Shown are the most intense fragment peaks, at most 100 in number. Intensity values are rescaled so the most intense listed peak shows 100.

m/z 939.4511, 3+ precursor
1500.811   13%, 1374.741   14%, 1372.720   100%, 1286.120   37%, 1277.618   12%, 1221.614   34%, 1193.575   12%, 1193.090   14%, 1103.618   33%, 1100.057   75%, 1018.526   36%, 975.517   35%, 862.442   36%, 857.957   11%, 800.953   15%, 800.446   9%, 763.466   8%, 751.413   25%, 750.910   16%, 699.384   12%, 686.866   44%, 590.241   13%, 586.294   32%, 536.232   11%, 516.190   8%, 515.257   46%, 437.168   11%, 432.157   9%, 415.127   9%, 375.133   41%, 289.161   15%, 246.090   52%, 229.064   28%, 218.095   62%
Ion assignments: 289.161: y2 +NR, 515.257: y4 +PE, 586.294: y5 +A, 699.384: y6 +I, 862.442: y7 +Y, 975.517: y8 +L, 1103.618: y9 +K, 1372.720: y12 +PGD, 686.866: y12(2+), 1500.811: y13 +K, 750.910: y13(2+), 800.446: y14(2+) +V, 857.957: y15(2+) +D, 1018.526: y18(2+) +SAY, 1100.057: y19(2+) +Y, 1193.090: y20(2+) +W, 1221.614: y21(2+) +G, 1286.120: y22(2+) +E, 246.090: b2 +NM, 375.133: b3 +E, 432.157: b4 +G, 1277.618: y22-NH3(2+), 229.064: b2-NH3, 415.127: b4-NH3, 218.095: a2, 437.168: int(SAYD), 751.413: y13(2+) iso1, 800.953: y14(2+) iso1
ID: NMEGWYSAYDVKPGDKLYIAPENR - very high
Molecular formula: C127H186N32O39S | Monoisotopic mass: 2815.3276 Da | Precursor error: +1.4 ppm | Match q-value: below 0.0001 | Source protein: Zinc metalloprotease (CCNA_03619, A0A0H3CCN8) | Neutral mass: 2815.331 Da

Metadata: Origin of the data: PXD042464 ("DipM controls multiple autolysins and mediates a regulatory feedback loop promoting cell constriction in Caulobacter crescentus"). This sample is of Caulobacter vibrioides origin. The study maps protein interaction partners of the cell-division regulator DipM and its autolysin targets in Caulobacter crescentus by crosslinking co-immunoprecipitation and mass spectrometry. These runs belong to the SdpA-FLAG bait experiment, in which the FLAG-tagged lytic transglycosylase SdpA is compared with an untagged SdpA control strain. Recorded for this sample: strain: NA1000 derivative; material: cells; extract: anti-FLAG co-immunoprecipitation after formaldehyde crosslinking. Protease: trypsin. The measurements used Q Exactive Plus as the mass spectrometer and HCD for fragmentation.